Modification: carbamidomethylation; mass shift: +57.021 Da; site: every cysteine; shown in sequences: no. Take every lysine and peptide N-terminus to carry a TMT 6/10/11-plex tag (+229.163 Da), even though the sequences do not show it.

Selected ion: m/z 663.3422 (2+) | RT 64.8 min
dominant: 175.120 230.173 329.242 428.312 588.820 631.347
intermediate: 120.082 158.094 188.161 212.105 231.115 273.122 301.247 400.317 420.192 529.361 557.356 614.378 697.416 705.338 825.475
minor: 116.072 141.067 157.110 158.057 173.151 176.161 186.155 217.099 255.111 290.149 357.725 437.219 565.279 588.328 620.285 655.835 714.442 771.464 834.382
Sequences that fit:
1. VVEGM(ox)QFDR, probability 0.99
Explained intensity: 83%
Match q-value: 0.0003
From protein: Chaperonin GroEL (groEL, B8FNT7)
Residues: 187-195
Observed mass: 1324.670 Da
Residues whose order the peaks leave open: none
What each peak is: {"120.08": "immonium F", "157.11": "y(1)-H2O", "158.09": "y(1)-NH3", "175.12": "y(1)", "230.17": "tag ion", "273.12": "y(2)-NH3", "290.15": "y(2)", "301.25": "a(1)", "329.24": "b(1)", "400.32": "a(2)", "420.19": "y(3)-NH3", "428.31": "b(2)", "437.22": "y(3)", "529.36": "a(3)", "557.36": "b(3)", "565.28": "y(4)", "614.38": "b(4)", "631.35": "parent-CH4SO^2", "697.42": "b(5)-CH4SO", "705.34": "y(6)-CH4SO", "825.48": "b(6)-CH4SO", "834.38": "y(7)-CH4SO"}

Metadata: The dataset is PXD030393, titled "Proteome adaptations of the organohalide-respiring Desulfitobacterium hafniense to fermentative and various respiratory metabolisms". The biological material was derived from Desulfitobacterium hafniense DCB-2. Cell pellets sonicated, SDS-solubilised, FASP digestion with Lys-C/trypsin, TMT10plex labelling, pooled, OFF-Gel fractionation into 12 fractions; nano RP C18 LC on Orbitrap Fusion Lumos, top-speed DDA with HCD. Conditions of this sample: strain: DCB-2; material: cells; extract: OFF-Gel peptide fraction; fraction: 01. Enzyme used for proteolysis: trypsin. Spectra from Orbitrap Fusion Lumos, fragmentation method HCD.